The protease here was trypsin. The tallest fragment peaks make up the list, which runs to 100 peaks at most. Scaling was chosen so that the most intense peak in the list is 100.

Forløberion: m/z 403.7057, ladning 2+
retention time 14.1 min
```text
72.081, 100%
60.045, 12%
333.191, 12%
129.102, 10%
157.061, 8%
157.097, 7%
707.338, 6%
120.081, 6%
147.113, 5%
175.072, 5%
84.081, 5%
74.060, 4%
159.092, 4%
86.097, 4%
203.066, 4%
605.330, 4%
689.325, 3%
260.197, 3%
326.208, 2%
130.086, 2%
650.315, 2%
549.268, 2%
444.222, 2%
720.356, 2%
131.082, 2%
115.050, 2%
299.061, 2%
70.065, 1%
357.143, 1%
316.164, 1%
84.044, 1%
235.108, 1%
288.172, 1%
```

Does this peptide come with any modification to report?
No, there is none to report.

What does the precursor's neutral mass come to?
It is 805.397 Da, since (m/z − 1.00728) × 2 gives that value.

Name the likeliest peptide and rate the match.
1. VGTSEWK	near certain, 99%

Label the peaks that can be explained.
[(72.08, "immonium V"), (60.05, "immonium S"), (333.19, "y2"), (129.10, "a2"), (157.10, "b2"), (707.34, "y6"), (147.11, "y1"), (84.08, "immonium K-NH3"), (74.06, "immonium T"), (159.09, "immonium W"), (689.33, "y6-H2O"), (130.09, "y1-NH3"), (650.32, "y5"), (549.27, "y4"), (444.22, "y3-H2O"), (316.16, "y2-NH3"), (84.04, "immonium E-H2O")]

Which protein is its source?
L-glutamate gamma-semialdehyde dehydrogenase (F7218_02085, A0A7K1NZN3, Helicobacter pylori), residues 429 to 435 (shared; other genes: 35).